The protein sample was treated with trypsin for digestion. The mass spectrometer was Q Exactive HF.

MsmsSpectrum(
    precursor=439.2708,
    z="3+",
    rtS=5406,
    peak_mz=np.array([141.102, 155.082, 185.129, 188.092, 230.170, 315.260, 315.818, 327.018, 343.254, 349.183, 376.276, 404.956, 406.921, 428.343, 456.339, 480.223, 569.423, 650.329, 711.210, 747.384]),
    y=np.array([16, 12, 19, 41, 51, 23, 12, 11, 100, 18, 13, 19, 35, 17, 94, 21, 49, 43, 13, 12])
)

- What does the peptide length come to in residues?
  Its length is 10 residues.

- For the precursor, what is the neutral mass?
  1314.791 Da. Working: subtract the proton mass 1.00728 from the m/z, then multiply by 3.

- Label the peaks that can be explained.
  349.183 y3 +SSR, 480.223 y4 +M, 650.329 y6 +GL, 747.384 y7 +P, 343.254 b1 +[TMT6plex]-L, 456.339 b2 +I, 569.423 b3 +L, 315.260 a1, 428.343 a2, 155.082 int PG, 230.170 cleaved tag

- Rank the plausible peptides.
  [TMT6plex]-LILPGLMSSR
ID confidence: almost certain, 99%
Lower-ranked matches: n/a

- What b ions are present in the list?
  b1, b2 and b3.

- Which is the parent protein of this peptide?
  Methanethiol oxidase (Selenbp2, A0A0R4J135), residues 94 to 103.